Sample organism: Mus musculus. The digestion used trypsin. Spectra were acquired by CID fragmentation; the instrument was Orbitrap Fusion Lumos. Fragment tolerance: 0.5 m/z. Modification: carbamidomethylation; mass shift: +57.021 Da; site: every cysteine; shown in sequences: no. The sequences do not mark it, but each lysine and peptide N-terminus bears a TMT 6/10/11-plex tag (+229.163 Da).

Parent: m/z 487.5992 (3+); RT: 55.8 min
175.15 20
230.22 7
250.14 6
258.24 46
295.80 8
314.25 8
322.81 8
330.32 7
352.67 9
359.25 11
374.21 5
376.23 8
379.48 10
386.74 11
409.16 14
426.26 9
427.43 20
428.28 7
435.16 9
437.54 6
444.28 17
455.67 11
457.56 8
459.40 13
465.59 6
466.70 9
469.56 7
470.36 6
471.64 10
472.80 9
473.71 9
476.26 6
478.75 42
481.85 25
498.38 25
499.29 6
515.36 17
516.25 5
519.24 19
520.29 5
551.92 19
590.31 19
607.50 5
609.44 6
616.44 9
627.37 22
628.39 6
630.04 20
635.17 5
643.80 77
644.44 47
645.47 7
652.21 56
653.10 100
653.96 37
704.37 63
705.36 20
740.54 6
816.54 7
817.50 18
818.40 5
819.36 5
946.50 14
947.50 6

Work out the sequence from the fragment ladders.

Converting the precursor at m/z 487.5992 (3+) to neutral mass gives 1459.776 Da.

y series, read from the C-terminus, starting from water plus a proton (19.018):
y1 175.15: +156.13 = R
y3 444.28: +269.13 = a gap that fits L/I + R (order open)
y4 515.36: +71.08 = A
y5 644.44: +129.08 = E
Last y ion to whole peptide (MH+): 816.34 = a stretch that the mass alone does not identify

b ladder, read from the N-terminal end, beginning with a proton (1.007):
b1 359.25: +358.24 = E with the terminal +229.16
b2 519.24: +159.99 = C(+57.02)
b3 590.31: +71.07 = A
b4 704.37: +114.06 = N
b5 817.50: +113.13 = L/I
b6 946.50: +129.00 = E

Combined: ECANLEA[269.13]R. These steps give only the mass of each gap. Read L as L or I.

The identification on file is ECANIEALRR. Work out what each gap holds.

- LR: calculated 269.185, observed 269.13
Whole peptide: calculated 1459.777 Da, measured 1459.776.

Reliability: almost certain
Peak labels:
ion	m/z
b_9++	643.80
b_4	704.37
y_5	644.44
y_4++	258.24
y_4-NH3	498.38
prec-H2O+++	481.85
y_5-NH3	627.37
y_1	175.15
b_4 13C	705.36
y_9++	551.92
b_2	519.24
b_3	590.31
b_5	817.50
y_3	444.28
y_4	515.36
b_6	946.50
b_5++	409.16
b_1	359.25
y_6++	379.48
y_3-H2O	426.26
y_5++	322.81
y_5 13C	645.47
y_4-NH3 13C	499.29
b_6 13C	947.50
y_5-NH3 13C	628.39
b_5 13C	818.40
y_4 13C	516.25
b_2 13C	520.29